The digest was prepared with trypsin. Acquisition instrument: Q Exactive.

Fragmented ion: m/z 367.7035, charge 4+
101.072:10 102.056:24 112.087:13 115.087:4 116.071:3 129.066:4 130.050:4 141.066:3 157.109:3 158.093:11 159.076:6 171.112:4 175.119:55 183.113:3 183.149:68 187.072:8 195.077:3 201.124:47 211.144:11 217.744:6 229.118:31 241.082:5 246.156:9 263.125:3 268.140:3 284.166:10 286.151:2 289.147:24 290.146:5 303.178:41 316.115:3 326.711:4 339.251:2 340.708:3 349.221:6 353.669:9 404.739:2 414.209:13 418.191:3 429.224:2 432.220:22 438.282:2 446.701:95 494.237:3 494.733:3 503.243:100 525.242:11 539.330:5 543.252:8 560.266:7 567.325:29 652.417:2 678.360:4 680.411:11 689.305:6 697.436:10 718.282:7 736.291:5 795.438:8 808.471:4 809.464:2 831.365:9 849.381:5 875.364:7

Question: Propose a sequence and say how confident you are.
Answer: VEPLRAELQEGAR
Confidence in the match: 99%

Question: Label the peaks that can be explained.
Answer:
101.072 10 immonium Q
102.056 24 immonium E
112.087 13 immonium R-NH3
115.087 4 ?
116.071 3 ?
129.066 4 ?
130.050 4 ?
141.066 3 ?
157.109 3 y1-H2O+
158.093 11 y1-NH3+
159.076 6 ?
171.112 4 ?
175.119 55 y1+
183.113 3 ?
183.149 68 ?
187.072 8 ?
195.077 3 ?
201.124 47 a2+
211.144 11 ?
217.744 6 ?
229.118 31 b2+
241.082 5 ?
246.156 9 y2+
263.125 3 ?
268.140 3 ?
284.166 10 ?
286.151 2 y3-NH3+
289.147 24 ?
290.146 5 ?
303.178 41 y3+
316.115 3 ?
326.711 4 ?
339.251 2 ?
340.708 3 ?
349.221 6 ?
353.669 9 ?
404.739 2 ?
414.209 13 y4-H2O+
418.191 3 ?
429.224 2 ?
432.220 22 y4+
438.282 2 internal PLRA
446.701 95 ?
494.237 3 ?
494.733 3 ?
503.243 100 ?
525.242 11 ?
539.330 5 ?
543.252 8 y5-NH3+
560.266 7 ?
567.325 29 internal PLRAE
652.417 2 ?
678.360 4 ?
680.411 11 internal PLRAEL
689.305 6 ?
697.436 10 ?
718.282 7 ?
736.291 5 ?
795.438 8 b7+
808.471 4 ?
809.464 2 ?
831.365 9 ?
849.381 5 ?
875.364 7 ?

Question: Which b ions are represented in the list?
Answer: b2 and b7.